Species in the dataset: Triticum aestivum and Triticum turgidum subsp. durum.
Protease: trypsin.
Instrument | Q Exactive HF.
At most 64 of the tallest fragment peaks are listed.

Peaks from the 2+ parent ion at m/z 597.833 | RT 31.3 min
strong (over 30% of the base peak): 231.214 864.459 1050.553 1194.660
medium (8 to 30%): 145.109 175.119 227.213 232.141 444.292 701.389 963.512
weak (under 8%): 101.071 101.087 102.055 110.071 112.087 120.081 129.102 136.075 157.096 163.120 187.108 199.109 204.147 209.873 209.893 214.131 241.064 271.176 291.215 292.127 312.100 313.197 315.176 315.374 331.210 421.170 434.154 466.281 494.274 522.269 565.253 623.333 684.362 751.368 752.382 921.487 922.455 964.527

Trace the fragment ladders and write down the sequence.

The precursor sits at m/z 597.833 with charge 2+, so the neutral mass is 1193.651 Da.

With water plus a proton (19.018) as the starting point, the y ladder from the C-terminus reads:
y1 175.119: +156.101 = R
y ion 444.292: +269.173 = a gap (could be L/I + R, in either order)
y ion 701.389: +257.097 = a gap (could be A + W, or E + Q, in either order)
y ion 963.512: +262.123 = a gap (could be V + Y, in either order)
The gap from the last y ion to the whole peptide (MH+) is 231.15, which corresponds to S with the terminal +144.10

b ions: N-terminus first, starting mass one proton (1.007):
b1 232.141: +231.134 = S with the terminal +144.10
b2 331.210: +99.069 = V
b3 494.274: +163.064 = Y
b5 751.368: +257.094 = a gap (could be E + Q, in either order)
b6 864.459: +113.091 = L/I
b7 921.487: +57.028 = G
Step from the final b ion to the whole peptide (MH+ - H2O): 255.16 = a gap (could be R + V, in either order)

b 921.487 plus y 175.119 differs from the neutral mass plus two protons by 99.06 = V

The steps fix (+144.10)-SVY(257.094 Da)LGVR, where a mass stands for residues that they leave open. L = Leu or Ile.

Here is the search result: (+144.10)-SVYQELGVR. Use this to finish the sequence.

257.094 = QE (calculated 257.101)
The peptide's calculated mass is 1193.653 Da.

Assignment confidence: firm
Marked peaks: 101.071 immonium Q; 102.055 immonium E; 112.087 immonium R-NH3; 136.075 immonium Y; 145.109 cleaved tag; 175.119 y1; 204.147 a1; 232.141 b1; 313.197 b2-H2O; 331.210 b2; 421.170 int YQE; 444.292 y4; 466.281 a3; 494.274 b3; 684.362 y6-NH3; 701.389 y6; 751.368 b5; 864.459 b6; 921.487 b7; 963.512 y8; 1194.660 precursor